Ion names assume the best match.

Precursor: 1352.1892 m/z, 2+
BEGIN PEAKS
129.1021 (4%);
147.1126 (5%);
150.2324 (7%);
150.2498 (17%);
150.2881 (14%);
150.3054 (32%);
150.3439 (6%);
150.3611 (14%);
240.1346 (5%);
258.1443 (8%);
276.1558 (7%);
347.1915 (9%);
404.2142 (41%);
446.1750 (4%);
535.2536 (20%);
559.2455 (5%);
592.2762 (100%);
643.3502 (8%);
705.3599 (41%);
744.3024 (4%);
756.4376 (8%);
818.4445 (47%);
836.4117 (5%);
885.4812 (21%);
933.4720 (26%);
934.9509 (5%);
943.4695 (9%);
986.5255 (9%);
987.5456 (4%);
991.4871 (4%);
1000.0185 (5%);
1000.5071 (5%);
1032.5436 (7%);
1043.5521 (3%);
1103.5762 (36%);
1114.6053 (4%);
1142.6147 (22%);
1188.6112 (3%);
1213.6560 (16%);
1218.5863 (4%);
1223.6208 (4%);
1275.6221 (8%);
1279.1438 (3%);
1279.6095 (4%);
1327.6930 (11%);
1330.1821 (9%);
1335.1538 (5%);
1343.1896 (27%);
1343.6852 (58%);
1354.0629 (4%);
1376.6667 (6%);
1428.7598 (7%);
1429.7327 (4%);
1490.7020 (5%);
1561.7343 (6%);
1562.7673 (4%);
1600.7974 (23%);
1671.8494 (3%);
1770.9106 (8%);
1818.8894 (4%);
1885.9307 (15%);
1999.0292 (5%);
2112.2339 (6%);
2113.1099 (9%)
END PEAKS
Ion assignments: y1-H2O+ = 129.1021, y1+ = 147.1126, b3-H2O+ = 240.1346, b3+ = 258.1443, y2+ = 276.1558, y3+ = 347.1915, y4+ = 404.2142, y5+ = 535.2536, y6+ = 592.2762, b7+ = 643.3502, y7+ = 705.3599, b8+ = 756.4376, y8+ = 818.4445, b18++ = 836.4117, b9+ = 885.4812, y9+ = 933.4720, b20-NH3++ = 934.9509, b20++ = 943.4695, b10+ = 986.5255, b21-NH3++ = 991.4871, b21++ = 1000.0185, y10+ = 1032.5436, b11+ = 1043.5521, y11+ = 1103.5762, b12+ = 1142.6147, b13+ = 1213.6560, y12+ = 1218.5863, y25++ = 1223.6208, y13+ = 1275.6221, b27++ = 1279.1438, b14+ = 1327.6930, precursor-H2O++ = 1343.1896, precursor-NH3++ = 1343.6852, y14+ = 1376.6667, b15+ = 1428.7598, y15+ = 1490.7020, y16+ = 1561.7343, b17+ = 1600.7974, b18+ = 1671.8494, b19+ = 1770.9106, y19+ = 1818.8894, b20+ = 1885.9307, b21+ = 1999.0292
First choice: GTVATGRIETGVANTGDAVDIIGMGAEK 0.99
Formula: C112H191N33O42S
Theoretical neutral mass: 2702.3545 Da
Bonds covered: 22 of 27
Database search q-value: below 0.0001
Protein: Elongation factor Tu (tuf, F0RA37)
Observed mass: 2702.364 Da
Residues the ladder does not order: G1-V3, A4-R7

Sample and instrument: Species listed for the study: Cellulophaga lytica and Pseudosulfitobacter pseudonitzschiae. Sample details: material: cells from agar colonies; medium: RMAR agar (1.2% agar). Proteins were subjected to digestion with trypsin. Instrument: Orbitrap Exploris 480, HCD.